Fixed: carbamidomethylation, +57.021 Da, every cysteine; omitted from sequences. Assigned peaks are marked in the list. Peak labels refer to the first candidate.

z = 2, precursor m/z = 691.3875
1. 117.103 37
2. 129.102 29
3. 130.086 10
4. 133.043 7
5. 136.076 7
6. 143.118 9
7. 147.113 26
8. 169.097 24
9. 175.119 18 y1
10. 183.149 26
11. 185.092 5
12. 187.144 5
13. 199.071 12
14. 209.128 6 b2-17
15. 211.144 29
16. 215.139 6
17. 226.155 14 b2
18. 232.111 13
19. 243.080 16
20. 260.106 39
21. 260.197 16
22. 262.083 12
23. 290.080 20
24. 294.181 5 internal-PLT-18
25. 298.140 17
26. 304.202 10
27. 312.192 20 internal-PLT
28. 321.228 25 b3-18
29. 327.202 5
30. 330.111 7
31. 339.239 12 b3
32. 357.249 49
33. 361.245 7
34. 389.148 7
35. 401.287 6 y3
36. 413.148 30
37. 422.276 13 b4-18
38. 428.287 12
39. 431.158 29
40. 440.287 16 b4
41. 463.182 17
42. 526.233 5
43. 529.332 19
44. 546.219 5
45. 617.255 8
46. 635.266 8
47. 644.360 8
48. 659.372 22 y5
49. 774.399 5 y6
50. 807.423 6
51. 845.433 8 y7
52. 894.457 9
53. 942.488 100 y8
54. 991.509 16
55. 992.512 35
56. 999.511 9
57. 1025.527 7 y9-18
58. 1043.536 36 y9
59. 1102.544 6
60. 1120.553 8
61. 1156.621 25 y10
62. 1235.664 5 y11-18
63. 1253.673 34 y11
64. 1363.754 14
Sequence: KPLTPADEELLR, 99%
PTMs: none
Chemical formula: C61H104N16O20
Bond coverage: 9 of 11
Species: Spodoptera frugiperda

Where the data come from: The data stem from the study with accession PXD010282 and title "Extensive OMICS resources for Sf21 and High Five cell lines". Species listed for the study: Spodoptera frugiperda and Trichoplusia ni. Recorded for this sample: strain: Sf21; material: cells; extract: tryptic peptides, high pH reversed-phase prefractionated; method: MaxQuant Andromeda peak list, HCD FTMS. Enzyme: trypsin. Charge deconvolution was applied to those fragments whose charge was readable.